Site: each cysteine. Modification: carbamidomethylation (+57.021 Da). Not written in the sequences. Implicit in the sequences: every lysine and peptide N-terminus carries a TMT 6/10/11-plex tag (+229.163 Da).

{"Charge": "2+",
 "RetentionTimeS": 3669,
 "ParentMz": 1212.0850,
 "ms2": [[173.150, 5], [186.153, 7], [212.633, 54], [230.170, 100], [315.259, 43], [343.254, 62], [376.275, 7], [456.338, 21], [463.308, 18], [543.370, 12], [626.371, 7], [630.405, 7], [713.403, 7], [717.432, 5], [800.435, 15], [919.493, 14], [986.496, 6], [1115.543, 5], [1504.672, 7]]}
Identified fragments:
m/z 376.275: y1+ +K
m/z 463.308: y2+ +S
m/z 626.371: y3+ +Y
m/z 713.403: y4+ +S
m/z 800.435: y5+ +S
m/z 986.496: y7+ +GE
m/z 1115.543: y8+ +E
m/z 1504.672: y12+
m/z 343.254: b1+ +I
m/z 456.338: b2+ +I
m/z 543.370: b3+ +S
m/z 630.405: b4+ +S
m/z 717.432: b5+ +S
m/z 919.493: b7+ +SD
m/z 315.259: a1+
m/z 230.170: cleaved tag
Best hit: IISSSSDGSNMEGESSYSK
Confidence: secure
Lower-ranked matches: none close
Modified residues: only the fixed ones
Calculated monoisotopic mass: 2422.1575 Da
Error: -0.9 ppm
Cleavages seen: 13 of 18
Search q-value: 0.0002
Species: Mus musculus
Precursor neutral mass: 2422.155 Da
Residues whose order the peaks leave open: S6-D7, G8-M11, G13-E14

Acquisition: The sample was taken from Mus musculus. Mice were colonized from birth with the minimal microbiota Oligo-MM with or without Extibacter muris and fed a low-fat or high-fat diet for eight weeks. Liver proteomes were measured by TMT-labelled untargeted proteomics to assess the effect of E. muris colonization. Proteolysis: trypsin. Mass spectrometer: Q Exactive HF.